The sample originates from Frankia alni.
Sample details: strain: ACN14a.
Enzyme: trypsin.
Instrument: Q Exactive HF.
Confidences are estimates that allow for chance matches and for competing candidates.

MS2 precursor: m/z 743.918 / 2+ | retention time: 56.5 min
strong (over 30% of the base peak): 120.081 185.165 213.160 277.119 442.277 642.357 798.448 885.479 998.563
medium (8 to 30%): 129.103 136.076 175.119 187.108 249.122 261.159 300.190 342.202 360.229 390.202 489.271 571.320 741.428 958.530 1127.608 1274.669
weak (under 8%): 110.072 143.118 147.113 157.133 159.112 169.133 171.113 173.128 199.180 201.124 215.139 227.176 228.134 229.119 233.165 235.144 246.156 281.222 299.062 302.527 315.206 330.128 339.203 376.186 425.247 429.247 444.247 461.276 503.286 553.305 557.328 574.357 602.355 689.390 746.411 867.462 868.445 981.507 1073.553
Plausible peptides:
1) VLFELSGVAEPVAR - 0.99
Modifications: none; Elemental formula: C68H111N17O20; Theoretical neutral mass: 1485.8191 Da; Share of listed intensity explained: 83%; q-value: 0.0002; Observed mass: 1485.821 Da; Residues the ladder does not order: V1-L2, P11-V12
Matched peaks: 175.12 = y1+, 246.16 = y2+, 442.28 = y4+, 571.32 = y5+, 642.36 = y6+, 741.43 = y7+, 798.45 = y8+, 885.48 = y9+, 998.56 = y10+, 1127.61 = y11+, 1274.67 = y12+, 213.16 = b2+, 360.23 = b3+, 489.27 = b4+, 602.36 = b5+, 689.39 = b6+, 746.41 = b7+, 425.25 = y4-NH3+, 553.31 = y5-H2O+, 867.46 = y9-H2O+, 868.45 = y9-NH3+, 185.17 = a2+, 461.28 = a4+, 574.36 = a5+, 143.12 = internal VA-CO, 171.11 = internal VA, 173.13 = internal LS-CO, 201.12 = internal LS, 228.13 = internal GVA, 233.17 = internal LF-CO, 249.12 = internal FE-CO, 261.16 = internal LF, 277.12 = internal FE, 390.20 = internal LFE, 503.29 = internal LFEL, 120.08 = imm(F)